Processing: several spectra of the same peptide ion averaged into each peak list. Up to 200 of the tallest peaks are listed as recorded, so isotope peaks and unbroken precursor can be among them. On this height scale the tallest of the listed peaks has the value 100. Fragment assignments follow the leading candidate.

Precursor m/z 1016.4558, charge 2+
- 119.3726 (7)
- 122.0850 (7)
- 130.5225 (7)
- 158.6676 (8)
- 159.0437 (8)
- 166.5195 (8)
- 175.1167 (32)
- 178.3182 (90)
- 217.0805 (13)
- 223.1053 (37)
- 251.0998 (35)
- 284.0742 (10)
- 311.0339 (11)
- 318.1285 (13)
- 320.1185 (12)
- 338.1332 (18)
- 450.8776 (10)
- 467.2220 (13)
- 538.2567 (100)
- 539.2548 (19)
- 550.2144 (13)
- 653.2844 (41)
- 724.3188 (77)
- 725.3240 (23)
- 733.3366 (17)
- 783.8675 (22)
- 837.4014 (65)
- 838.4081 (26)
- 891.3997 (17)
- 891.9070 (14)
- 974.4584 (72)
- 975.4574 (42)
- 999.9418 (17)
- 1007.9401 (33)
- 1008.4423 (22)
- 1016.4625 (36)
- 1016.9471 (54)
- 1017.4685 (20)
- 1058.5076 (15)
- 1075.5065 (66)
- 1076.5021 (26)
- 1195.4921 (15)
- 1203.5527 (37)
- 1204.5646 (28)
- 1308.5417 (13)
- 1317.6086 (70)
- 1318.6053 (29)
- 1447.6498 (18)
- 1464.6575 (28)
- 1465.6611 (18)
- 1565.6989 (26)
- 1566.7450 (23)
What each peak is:
m/z 175.1167: y1
m/z 467.2220: y3
m/z 538.2567: y4
m/z 653.2844: y5
m/z 724.3188: y6
m/z 837.4014: y7
m/z 974.4584: y8
m/z 1075.5065: y9
m/z 1203.5527: y10
m/z 1317.6086: y11
m/z 1464.6575: y12
m/z 891.3997: y15++
m/z 251.0998: b2
m/z 338.1332: b3
m/z 1195.4921: b10
m/z 1447.6498: y12-NH3
m/z 320.1185: b3-H2O
m/z 550.2144: b5-H2O
m/z 223.1053: a2
m/z 1007.9401: p-NH3++
m/z 217.0805: internal SE
m/z 318.1285: internal SET
m/z 539.2548: y4 iso1
m/z 725.3240: y6 iso1
m/z 838.4081: y7 iso1
m/z 891.9070: y15++ iso1
m/z 975.4574: y8 iso1
m/z 1008.4423: p-NH3++ iso1
m/z 1076.5021: y9 iso1
m/z 1204.5646: y10 iso1
m/z 1318.6053: y11 iso1
m/z 1465.6611: y12 iso1
Top hit: SYSETFNQTHLADAYER
Certainty: secure, 99%
Calculated monoisotopic mass: 2030.8970 Da
Explained intensity: 72%
Backbone bonds with an ion: 13 of 16
Source protein: Glucose-6-phosphate 1-dehydrogenase (zwf, P0AC53)
Location: 407-423
Stretches of unproven order: S1-Y2, E4-T5, Y15-E16

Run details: Organism: Escherichia coli. The spectra were recorded with HCD fragmentation.